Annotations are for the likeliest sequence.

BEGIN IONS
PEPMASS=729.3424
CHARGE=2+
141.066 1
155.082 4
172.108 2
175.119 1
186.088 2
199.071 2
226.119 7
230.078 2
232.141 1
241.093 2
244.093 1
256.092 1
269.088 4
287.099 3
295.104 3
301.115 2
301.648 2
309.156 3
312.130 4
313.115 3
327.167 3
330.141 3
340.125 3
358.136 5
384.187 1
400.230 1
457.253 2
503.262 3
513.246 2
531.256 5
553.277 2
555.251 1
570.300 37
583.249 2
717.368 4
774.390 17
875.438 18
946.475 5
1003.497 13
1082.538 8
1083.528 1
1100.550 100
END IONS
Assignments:
ion	m/z
int(PG)	155.08
y1	175.12
int(GGA)	186.09
int(GAP)	226.12
b3	230.08
y2	232.14
b4-H2O	269.09
b4	287.10
int(DGGA)	301.12
int(PGAT)	327.17
a5	330.14
b5-H2O	340.13
b5	358.14
int(PGATG)	384.19
y4	400.23
y5	457.25
int(PGATGF)	531.26
y6-NH3	553.28
a8	555.25
y6	570.30
b8	583.25
y7	717.37
y8	774.39
y9	875.44
y10	946.48
y11	1003.50
y12-H2O	1082.54
y12-NH3	1083.53
y12	1100.55
Ranked matches:
#1 GDGGAPGATGFP(+15.99)GPAGR (high)
Modifications: oxidation on P12
Chemical formula: C61H92N20O22
Precursor error: +0.5 ppm
Share of listed intensity explained: 90%
Bonds covered: 13 of 16
Species: Xenopus laevis
Measured neutral mass: 1456.670 Da
Order not shown by the fragments: G1-G3, P14-A15

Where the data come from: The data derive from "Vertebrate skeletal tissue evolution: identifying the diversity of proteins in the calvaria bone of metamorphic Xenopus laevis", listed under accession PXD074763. The origin of the sample is Xenopus laevis. Proteolysis was carried out with trypsin. MS used: Q Exactive HF-X. The peak lists were processed by MaxQuant, which moves fragments of known charge to their 1+ m/z.